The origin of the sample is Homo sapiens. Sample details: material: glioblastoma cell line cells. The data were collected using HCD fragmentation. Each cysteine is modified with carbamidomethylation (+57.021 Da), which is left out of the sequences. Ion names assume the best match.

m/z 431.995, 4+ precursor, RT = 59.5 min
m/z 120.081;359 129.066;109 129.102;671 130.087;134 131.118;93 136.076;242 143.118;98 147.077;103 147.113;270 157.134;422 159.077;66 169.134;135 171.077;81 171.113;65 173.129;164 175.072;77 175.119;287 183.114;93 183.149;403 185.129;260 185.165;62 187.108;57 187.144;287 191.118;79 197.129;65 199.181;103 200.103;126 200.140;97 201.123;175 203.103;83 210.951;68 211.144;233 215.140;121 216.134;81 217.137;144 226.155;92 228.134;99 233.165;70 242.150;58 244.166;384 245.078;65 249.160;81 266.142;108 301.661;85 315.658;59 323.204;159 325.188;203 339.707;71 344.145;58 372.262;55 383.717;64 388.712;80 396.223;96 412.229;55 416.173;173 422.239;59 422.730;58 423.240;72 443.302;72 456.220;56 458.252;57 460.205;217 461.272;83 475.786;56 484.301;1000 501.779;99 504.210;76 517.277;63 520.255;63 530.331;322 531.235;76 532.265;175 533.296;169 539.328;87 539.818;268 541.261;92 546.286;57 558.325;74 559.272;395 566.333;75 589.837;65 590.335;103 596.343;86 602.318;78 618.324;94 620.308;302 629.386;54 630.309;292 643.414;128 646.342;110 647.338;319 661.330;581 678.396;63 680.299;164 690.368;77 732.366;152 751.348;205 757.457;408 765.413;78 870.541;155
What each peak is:
- y_1-18, 129.10
- y_1-17, 130.09
- y_1, 147.11
- b_2, 216.13
- y_2-18, 226.16
- y_2, 244.17
- b_6^2, 315.66
- y_9^3, 323.20
- int. PLN, 325.19
- int. DEV, 344.15
- y_3, 372.26
- int. VAQP, 396.22
- y_4, 443.30
- b_4, 460.21
- y_9-17^2, 475.79
- y_9^2, 484.30
- y_5, 530.33
- y_10-18^2, 539.33
- y_10-17^2, 539.82
- b_5-18, 541.26
- b_5, 559.27
- int. PLNLSA, 596.34
- a_6, 602.32
- b_6, 630.31
- y_6, 643.41
- y_7, 757.46
- y_8, 870.54
What it could be:
1) SKDEVAQPLNLSAKPK: 99%
Modified residues: none | Calculated mass: 1723.9468 Da | Explained intensity: 39% | Bonds covered: 13 of 15 | Source protein: Transcription factor SOX-5 (SOX5, P35711) | Organism: Homo sapiens | Measured neutral mass: 1723.951 Da